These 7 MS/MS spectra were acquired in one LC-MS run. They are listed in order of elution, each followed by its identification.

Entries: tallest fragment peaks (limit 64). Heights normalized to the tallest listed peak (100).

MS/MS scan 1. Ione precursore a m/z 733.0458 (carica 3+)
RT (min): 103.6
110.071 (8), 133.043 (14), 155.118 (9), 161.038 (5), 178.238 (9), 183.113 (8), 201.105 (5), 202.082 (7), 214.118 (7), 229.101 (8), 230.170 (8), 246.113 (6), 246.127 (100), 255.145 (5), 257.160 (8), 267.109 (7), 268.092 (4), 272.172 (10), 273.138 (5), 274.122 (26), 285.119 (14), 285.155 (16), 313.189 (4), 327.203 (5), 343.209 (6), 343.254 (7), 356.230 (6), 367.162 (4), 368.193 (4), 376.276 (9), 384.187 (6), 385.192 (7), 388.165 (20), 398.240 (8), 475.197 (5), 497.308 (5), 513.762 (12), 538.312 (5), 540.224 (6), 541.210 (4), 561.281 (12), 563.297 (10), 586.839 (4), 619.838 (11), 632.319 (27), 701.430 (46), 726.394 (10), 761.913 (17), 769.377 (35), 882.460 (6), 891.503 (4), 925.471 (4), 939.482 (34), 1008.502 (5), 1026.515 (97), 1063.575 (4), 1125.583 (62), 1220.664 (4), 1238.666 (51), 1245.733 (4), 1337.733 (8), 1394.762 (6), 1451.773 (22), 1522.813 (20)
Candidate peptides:
1. C(+57.02)LNSTVAGGVLVSGLHASMAPR | 99%
Mods: carbamidomethylation on C1; Monoisotopic mass: 2196.1143 Da; Share of listed intensity explained: 75%
Annotation:
110.071 (8) <immonium H>, 133.043 (14) <a1>, 155.118 (9) <?>, 161.038 (5) <?>, 178.238 (9) <?>, 183.113 (8) <?>, 201.105 (5) <?>, 202.082 (7) <internal NS>, 214.118 (7) <internal GGV>, 229.101 (8) <?>, 230.170 (8) <?>, 246.113 (6) <?>, 246.127 (100) <a2>, 255.145 (5) <y2-NH3>, 257.160 (8) <?>, 267.109 (7) <?>, 268.092 (4) <?>, 272.172 (10) <y2>, 273.138 (5) <?>, 274.122 (26) <b2>, 285.119 (14) <?>, 285.155 (16) <internal VAGG>, 313.189 (4) <?>, 327.203 (5) <internal GGVL>, 343.209 (6) <y3>, 343.254 (7) <?>, 356.230 (6) <?>, 367.162 (4) <?>, 368.193 (4) <?>, 376.276 (9) <?>, 384.187 (6) <?>, 385.192 (7) <y7++>, 388.165 (20) <b3>, 398.240 (8) <?>, 475.197 (5) <b4>, 497.308 (5) <?>, 513.762 (12) <y10++>, 538.312 (5) <?>, 540.224 (6) <?>, 541.210 (4) <?>, 561.281 (12) <y5>, 563.297 (10) <y11++>, 586.839 (4) <?>, 619.838 (11) <y12++>, 632.319 (27) <y6>, 701.430 (46) <?>, 726.394 (10) <y15++>, 761.913 (17) <y16++>, 769.377 (35) <y7>, 882.460 (6) <y8>, 891.503 (4) <?>, 925.471 (4) <?>, 939.482 (34) <y9>, 1008.502 (5) <y10-H2O>, 1026.515 (97) <y10>, 1063.575 (4) <?>, 1125.583 (62) <y11>, 1220.664 (4) <y12-H2O>, 1238.666 (51) <y12>, 1245.733 (4) <?>, 1337.733 (8) <y13>, 1394.762 (6) <y14>, 1451.773 (22) <y15>, 1522.813 (20) <y16>

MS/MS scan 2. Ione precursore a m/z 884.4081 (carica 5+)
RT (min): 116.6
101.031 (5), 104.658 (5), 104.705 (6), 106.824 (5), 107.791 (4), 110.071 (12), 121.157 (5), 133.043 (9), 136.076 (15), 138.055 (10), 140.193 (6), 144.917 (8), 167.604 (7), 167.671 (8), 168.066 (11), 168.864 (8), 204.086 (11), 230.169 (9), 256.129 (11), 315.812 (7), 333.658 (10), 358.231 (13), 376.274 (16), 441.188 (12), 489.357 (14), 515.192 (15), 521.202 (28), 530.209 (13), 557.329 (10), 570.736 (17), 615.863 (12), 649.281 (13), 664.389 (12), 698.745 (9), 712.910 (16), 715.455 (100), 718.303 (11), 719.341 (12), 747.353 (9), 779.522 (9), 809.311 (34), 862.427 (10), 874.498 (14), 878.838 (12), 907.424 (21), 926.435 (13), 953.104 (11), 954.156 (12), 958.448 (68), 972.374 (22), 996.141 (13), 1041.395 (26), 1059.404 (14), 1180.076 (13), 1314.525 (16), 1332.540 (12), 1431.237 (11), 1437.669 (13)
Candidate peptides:
1. (+229.16)-DSC(+57.02)GC(+57.02)YSVSSVLPGC(+57.02)AEPWNRGENFSC(+57.02)TASHPELK(+229.16) selected as M+1 | 85%
Mods: a TMT 6/10/11-plex tag on the N-terminus, carbamidomethylation on C3, carbamidomethylation on C5, carbamidomethylation on C15, carbamidomethylation on C27 and a TMT 6/10/11-plex tag on K35; Monoisotopic mass: 4416.0074 Da; Share of listed intensity explained: 51%
Annotation:
101.031 (5) <?>, 104.658 (5) <?>, 104.705 (6) <?>, 106.824 (5) <?>, 107.791 (4) <?>, 110.071 (12) <immonium H>, 121.157 (5) <?>, 133.043 (9) <immonium C(cam)>, 136.076 (15) <immonium Y>, 138.055 (10) <?>, 140.193 (6) <?>, 144.917 (8) <?>, 167.604 (7) <?>, 167.671 (8) <?>, 168.066 (11) <?>, 168.864 (8) <?>, 204.086 (11) <?>, 230.169 (9) <cleaved tag>, 256.129 (11) <?>, 315.812 (7) <?>, 333.658 (10) <?>, 358.231 (13) <y4++>, 376.274 (16) <y1>, 441.188 (12) <?>, 489.357 (14) <y2>, 515.192 (15) <internal PGC(+57.02)AE>, 521.202 (28) <?>, 530.209 (13) <?>, 557.329 (10) <?>, 570.736 (17) <?>, 615.863 (12) <?>, 649.281 (13) <b4>, 664.389 (12) <?>, 698.745 (9) <?>, 712.910 (16) <?>, 715.455 (100) <y4>, 718.303 (11) <?>, 719.341 (12) <?>, 747.353 (9) <?>, 779.522 (9) <?>, 809.311 (34) <b5>, 862.427 (10) <?>, 874.498 (14) <?>, 878.838 (12) <?>, 907.424 (21) <?>, 926.435 (13) <?>, 953.104 (11) <?>, 954.156 (12) <?>, 958.448 (68) <y23+++>, 972.374 (22) <b6>, 996.141 (13) <y24+++>, 1041.395 (26) <b7-H2O>, 1059.404 (14) <b7>, 1180.076 (13) <y18++>, 1314.525 (16) <b10-H2O>, 1332.540 (12) <b10>, 1431.237 (11) <?>, 1437.669 (13) <?>

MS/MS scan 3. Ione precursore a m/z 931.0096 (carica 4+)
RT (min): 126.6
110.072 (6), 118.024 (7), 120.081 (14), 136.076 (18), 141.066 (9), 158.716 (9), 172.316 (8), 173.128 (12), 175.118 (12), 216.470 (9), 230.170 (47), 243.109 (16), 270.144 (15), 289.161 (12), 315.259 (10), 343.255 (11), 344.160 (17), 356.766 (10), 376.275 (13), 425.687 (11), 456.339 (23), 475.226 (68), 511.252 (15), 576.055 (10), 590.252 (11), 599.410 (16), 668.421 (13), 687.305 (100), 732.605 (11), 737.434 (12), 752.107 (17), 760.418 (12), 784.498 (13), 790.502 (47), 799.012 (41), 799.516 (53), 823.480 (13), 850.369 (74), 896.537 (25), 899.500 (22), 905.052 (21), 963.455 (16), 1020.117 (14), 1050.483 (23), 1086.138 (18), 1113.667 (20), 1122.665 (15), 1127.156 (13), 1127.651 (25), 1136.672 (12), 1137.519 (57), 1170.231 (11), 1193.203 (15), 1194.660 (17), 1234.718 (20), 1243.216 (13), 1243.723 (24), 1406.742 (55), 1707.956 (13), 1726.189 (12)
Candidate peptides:
1. QNSVVLQK(+229.16)LK(+229.16)PDTPYTITVSSLYPDGEGGR | 90%
Mods: a TMT 6/10/11-plex tag on K8 and a TMT 6/10/11-plex tag on K10; Monoisotopic mass: 3720.0140 Da; Share of listed intensity explained: 62%
Annotation:
110.072 (6) <?>, 118.024 (7) <?>, 120.081 (14) <?>, 136.076 (18) <immonium Y>, 141.066 (9) <?>, 158.716 (9) <?>, 172.316 (8) <?>, 173.128 (12) <?>, 175.118 (12) <y1>, 216.470 (9) <?>, 230.170 (47) <cleaved tag>, 243.109 (16) <b2>, 270.144 (15) <?>, 289.161 (12) <y3>, 315.259 (10) <?>, 343.255 (11) <?>, 344.160 (17) <y7++>, 356.766 (10) <?>, 376.275 (13) <?>, 425.687 (11) <y8++>, 456.339 (23) <?>, 475.226 (68) <y5>, 511.252 (15) <b5-NH3>, 576.055 (10) <?>, 590.252 (11) <y6>, 599.410 (16) <internal LQK(+229.16)>, 668.421 (13) <?>, 687.305 (100) <y7>, 732.605 (11) <?>, 737.434 (12) <?>, 752.107 (17) <?>, 760.418 (12) <?>, 784.498 (13) <?>, 790.502 (47) <b10-NH3++>, 799.012 (41) <b10++>, 799.516 (53) <b10++ isotope>, 823.480 (13) <?>, 850.369 (74) <y8>, 896.537 (25) <b12-NH3++>, 899.500 (22) <?>, 905.052 (21) <b12++>, 963.455 (16) <y9>, 1020.117 (14) <?>, 1050.483 (23) <y10>, 1086.138 (18) <?>, 1113.667 (20) <?>, 1122.665 (15) <?>, 1127.156 (13) <b16-H2O++>, 1127.651 (25) <b16-NH3++>, 1136.672 (12) <?>, 1137.519 (57) <y11>, 1170.231 (11) <?>, 1193.203 (15) <?>, 1194.660 (17) <?>, 1234.718 (20) <b18-NH3++>, 1243.216 (13) <b18++>, 1243.723 (24) <b18++ isotope>, 1406.742 (55) <?>, 1707.956 (13) <?>, 1726.189 (12) <?>

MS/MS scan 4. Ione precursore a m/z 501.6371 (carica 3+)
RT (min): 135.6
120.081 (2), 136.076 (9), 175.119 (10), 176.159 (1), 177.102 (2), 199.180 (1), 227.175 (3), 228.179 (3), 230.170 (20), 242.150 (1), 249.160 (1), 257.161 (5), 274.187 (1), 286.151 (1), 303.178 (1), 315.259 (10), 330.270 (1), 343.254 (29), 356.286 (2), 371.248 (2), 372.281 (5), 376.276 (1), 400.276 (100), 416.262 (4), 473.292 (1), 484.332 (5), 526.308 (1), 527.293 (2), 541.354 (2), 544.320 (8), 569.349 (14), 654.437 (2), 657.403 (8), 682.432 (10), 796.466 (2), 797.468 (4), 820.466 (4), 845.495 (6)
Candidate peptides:
1. (+229.16)-LPEIYLQLQR selected as M+1 | 99%
Mods: a TMT 6/10/11-plex tag on the N-terminus; Monoisotopic mass: 1500.8867 Da; Share of listed intensity explained: 50%
Annotation:
120.081 (2) <?>, 136.076 (9) <immonium Y>, 175.119 (10) <y1>, 176.159 (1) <?>, 177.102 (2) <?>, 199.180 (1) <?>, 227.175 (3) <?>, 228.179 (3) <?>, 230.170 (20) <cleaved tag>, 242.150 (1) <internal LQ>, 249.160 (1) <?>, 257.161 (5) <?>, 274.187 (1) <?>, 286.151 (1) <y2-NH3>, 303.178 (1) <y2>, 315.259 (10) <a1>, 330.270 (1) <?>, 343.254 (29) <b1>, 356.286 (2) <?>, 371.248 (2) <?>, 372.281 (5) <?>, 376.276 (1) <?>, 400.276 (100) <?>, 416.262 (4) <y3>, 473.292 (1) <?>, 484.332 (5) <?>, 526.308 (1) <y4-H2O>, 527.293 (2) <y4-NH3>, 541.354 (2) <a3>, 544.320 (8) <y4>, 569.349 (14) <b3>, 654.437 (2) <a4>, 657.403 (8) <y5>, 682.432 (10) <b4>, 796.466 (2) <?>, 797.468 (4) <?>, 820.466 (4) <y6>, 845.495 (6) <b5>

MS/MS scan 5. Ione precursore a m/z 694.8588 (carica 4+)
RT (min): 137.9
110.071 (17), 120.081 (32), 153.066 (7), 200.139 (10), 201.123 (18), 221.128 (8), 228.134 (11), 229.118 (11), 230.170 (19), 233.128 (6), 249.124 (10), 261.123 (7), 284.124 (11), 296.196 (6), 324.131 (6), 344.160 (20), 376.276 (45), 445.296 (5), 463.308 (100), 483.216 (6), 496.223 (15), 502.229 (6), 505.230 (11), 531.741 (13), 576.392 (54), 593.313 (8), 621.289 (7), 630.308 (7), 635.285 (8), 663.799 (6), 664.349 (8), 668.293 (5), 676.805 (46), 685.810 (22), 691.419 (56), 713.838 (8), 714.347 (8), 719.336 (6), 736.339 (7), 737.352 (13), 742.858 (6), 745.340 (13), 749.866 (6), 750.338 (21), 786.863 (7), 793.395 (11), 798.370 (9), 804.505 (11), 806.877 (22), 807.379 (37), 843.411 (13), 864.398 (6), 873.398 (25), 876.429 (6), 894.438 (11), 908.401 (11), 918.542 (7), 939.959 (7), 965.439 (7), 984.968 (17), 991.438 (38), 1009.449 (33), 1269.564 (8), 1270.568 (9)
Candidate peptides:
1. NLQHHDYTPYTFLDLNLDLSK(+229.16) | 99%
Mods: a TMT 6/10/11-plex tag on K21; Monoisotopic mass: 2775.4071 Da; Share of listed intensity explained: 77%
Annotation:
110.071 (17) <immonium H>, 120.081 (32) <immonium F>, 153.066 (7) <?>, 200.139 (10) <a2>, 201.123 (18) <internal LS>, 221.128 (8) <internal TF-CO>, 228.134 (11) <b2>, 229.118 (11) <internal LD>, 230.170 (19) <cleaved tag>, 233.128 (6) <internal PY-CO>, 249.124 (10) <internal TF>, 261.123 (7) <internal PY>, 284.124 (11) <?>, 296.196 (6) <?>, 324.131 (6) <?>, 344.160 (20) <?>, 376.276 (45) <y1>, 445.296 (5) <y2-H2O>, 463.308 (100) <y2>, 483.216 (6) <?>, 496.223 (15) <b8-H2O++>, 502.229 (6) <?>, 505.230 (11) <b8++>, 531.741 (13) <?>, 576.392 (54) <y3>, 593.313 (8) <?>, 621.289 (7) <?>, 630.308 (7) <b5>, 635.285 (8) <b10++>, 663.799 (6) <?>, 664.349 (8) <?>, 668.293 (5) <?>, 676.805 (46) <b11-H2O++>, 685.810 (22) <b11++>, 691.419 (56) <y4>, 713.838 (8) <?>, 714.347 (8) <?>, 719.336 (6) <?>, 736.339 (7) <?>, 737.352 (13) <internal PYTFLD>, 742.858 (6) <?>, 745.340 (13) <b6>, 749.866 (6) <?>, 750.338 (21) <b12-H2O++>, 786.863 (7) <?>, 793.395 (11) <?>, 798.370 (9) <?>, 804.505 (11) <y5>, 806.877 (22) <b13-H2O++>, 807.379 (37) <b13-NH3++>, 843.411 (13) <?>, 864.398 (6) <b14-H2O++>, 873.398 (25) <b14++>, 876.429 (6) <?>, 894.438 (11) <?>, 908.401 (11) <b7>, 918.542 (7) <y6>, 939.959 (7) <?>, 965.439 (7) <?>, 984.968 (17) <?>, 991.438 (38) <b8-H2O>, 1009.449 (33) <b8>, 1269.564 (8) <b10>, 1270.568 (9) <b10 isotope>

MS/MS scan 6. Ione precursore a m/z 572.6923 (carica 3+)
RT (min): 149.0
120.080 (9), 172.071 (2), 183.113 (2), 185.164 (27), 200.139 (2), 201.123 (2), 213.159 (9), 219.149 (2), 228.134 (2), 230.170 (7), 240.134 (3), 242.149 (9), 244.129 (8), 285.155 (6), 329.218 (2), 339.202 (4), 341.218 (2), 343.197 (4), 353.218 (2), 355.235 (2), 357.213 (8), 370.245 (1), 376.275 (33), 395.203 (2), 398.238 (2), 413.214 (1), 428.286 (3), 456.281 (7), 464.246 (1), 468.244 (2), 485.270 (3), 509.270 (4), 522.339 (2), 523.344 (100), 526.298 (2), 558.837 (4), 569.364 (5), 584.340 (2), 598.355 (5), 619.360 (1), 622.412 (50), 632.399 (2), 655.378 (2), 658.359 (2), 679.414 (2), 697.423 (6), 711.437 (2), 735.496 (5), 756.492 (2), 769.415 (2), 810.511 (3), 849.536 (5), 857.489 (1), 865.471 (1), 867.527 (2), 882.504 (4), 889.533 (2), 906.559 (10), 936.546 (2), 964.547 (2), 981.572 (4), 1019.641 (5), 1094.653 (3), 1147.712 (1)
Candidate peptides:
1. VISGVLQLGNIVFK(+229.16) | 99%
Mods: a TMT 6/10/11-plex tag on K14; Monoisotopic mass: 1715.0548 Da; Share of listed intensity explained: 85%
Annotation:
120.080 (9) <immonium F>, 172.071 (2) <internal GN>, 183.113 (2) <internal IS-H2O>, 185.164 (27) <a2>, 200.139 (2) <internal NI-CO>, 201.123 (2) <internal IS>, 213.159 (9) <b2>, 219.149 (2) <?>, 228.134 (2) <internal NI>, 230.170 (7) <cleaved tag>, 240.134 (3) <?>, 242.149 (9) <internal LQ>, 244.129 (8) <internal SGV>, 285.155 (6) <internal LGN>, 329.218 (2) <a4>, 339.202 (4) <b4-H2O>, 341.218 (2) <internal VLQ>, 343.197 (4) <?>, 353.218 (2) <?>, 355.235 (2) <internal LQL>, 357.213 (8) <b4>, 370.245 (1) <?>, 376.275 (33) <y1>, 395.203 (2) <?>, 398.238 (2) <internal GVLQ>, 413.214 (1) <internal QLGN>, 428.286 (3) <a5>, 456.281 (7) <b5>, 464.246 (1) <?>, 468.244 (2) <?>, 485.270 (3) <?>, 509.270 (4) <?>, 522.339 (2) <?>, 523.344 (100) <y2>, 526.298 (2) <?>, 558.837 (4) <?>, 569.364 (5) <b6>, 584.340 (2) <?>, 598.355 (5) <?>, 619.360 (1) <?>, 622.412 (50) <y3>, 632.399 (2) <?>, 655.378 (2) <?>, 658.359 (2) <?>, 679.414 (2) <b7-H2O>, 697.423 (6) <b7>, 711.437 (2) <?>, 735.496 (5) <y4>, 756.492 (2) <?>, 769.415 (2) <?>, 810.511 (3) <b8>, 849.536 (5) <y5>, 857.489 (1) <?>, 865.471 (1) <?>, 867.527 (2) <b9>, 882.504 (4) <?>, 889.533 (2) <y6-NH3>, 906.559 (10) <y6>, 936.546 (2) <?>, 964.547 (2) <b10-NH3>, 981.572 (4) <b10>, 1019.641 (5) <y7>, 1094.653 (3) <b11>, 1147.712 (1) <y8>

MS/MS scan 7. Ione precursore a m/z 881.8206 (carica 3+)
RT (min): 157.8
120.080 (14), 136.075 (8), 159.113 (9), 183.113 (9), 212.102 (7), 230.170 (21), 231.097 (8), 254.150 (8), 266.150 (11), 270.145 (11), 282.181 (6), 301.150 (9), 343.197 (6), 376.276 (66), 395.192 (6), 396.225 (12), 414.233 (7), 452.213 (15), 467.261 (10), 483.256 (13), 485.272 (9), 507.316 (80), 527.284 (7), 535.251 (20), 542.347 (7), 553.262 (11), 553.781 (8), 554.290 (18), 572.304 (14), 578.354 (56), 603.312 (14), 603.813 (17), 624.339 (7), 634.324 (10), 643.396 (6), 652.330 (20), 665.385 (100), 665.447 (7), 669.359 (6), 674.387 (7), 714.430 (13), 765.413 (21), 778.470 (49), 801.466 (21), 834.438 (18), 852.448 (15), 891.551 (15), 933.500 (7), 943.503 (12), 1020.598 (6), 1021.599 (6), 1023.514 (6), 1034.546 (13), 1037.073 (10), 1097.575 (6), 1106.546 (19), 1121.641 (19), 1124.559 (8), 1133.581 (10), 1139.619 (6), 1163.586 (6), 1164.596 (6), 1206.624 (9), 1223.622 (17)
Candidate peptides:
1. LGTAAASPPAGETVISVTELISAMK(+229.16) | 99%
Mods: a TMT 6/10/11-plex tag on K25; Monoisotopic mass: 2642.4404 Da; Share of listed intensity explained: 62%
Annotation:
120.080 (14) <?>, 136.075 (8) <?>, 159.113 (9) <?>, 183.113 (9) <?>, 212.102 (7) <?>, 230.170 (21) <cleaved tag>, 231.097 (8) <internal ET>, 254.150 (8) <b3-H2O>, 266.150 (11) <internal PPA>, 270.145 (11) <?>, 282.181 (6) <?>, 301.150 (9) <internal GTAA>, 343.197 (6) <b4>, 376.276 (66) <y1>, 395.192 (6) <?>, 396.225 (12) <b5-H2O>, 414.233 (7) <b5>, 452.213 (15) <internal PPAGE>, 467.261 (10) <b6-H2O>, 483.256 (13) <?>, 485.272 (9) <b6>, 507.316 (80) <y2>, 527.284 (7) <?>, 535.251 (20) <?>, 542.347 (7) <?>, 553.262 (11) <internal PPAGET>, 553.781 (8) <?>, 554.290 (18) <b7-H2O>, 572.304 (14) <b7>, 578.354 (56) <y3>, 603.312 (14) <?>, 603.813 (17) <?>, 624.339 (7) <?>, 634.324 (10) <?>, 643.396 (6) <?>, 652.330 (20) <?>, 665.385 (100) <y4>, 665.447 (7) <?>, 669.359 (6) <b8>, 674.387 (7) <?>, 714.430 (13) <?>, 765.413 (21) <?>, 778.470 (49) <y5>, 801.466 (21) <?>, 834.438 (18) <?>, 852.448 (15) <?>, 891.551 (15) <y6>, 933.500 (7) <?>, 943.503 (12) <?>, 1020.598 (6) <y7>, 1021.599 (6) <y7 isotope>, 1023.514 (6) <b12>, 1034.546 (13) <?>, 1037.073 (10) <?>, 1097.575 (6) <?>, 1106.546 (19) <b13-H2O>, 1121.641 (19) <y8>, 1124.559 (8) <b13>, 1133.581 (10) <?>, 1139.619 (6) <?>, 1163.586 (6) <?>, 1164.596 (6) <?>, 1206.624 (9) <?>, 1223.622 (17) <b14>

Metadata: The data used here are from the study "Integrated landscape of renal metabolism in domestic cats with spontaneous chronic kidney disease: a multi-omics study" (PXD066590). The sample was taken from Felis catus. Sample details: material: kidney medulla. Proteins were subjected to digestion with trypsin. MS/MS acquired on Orbitrap Fusion Lumos.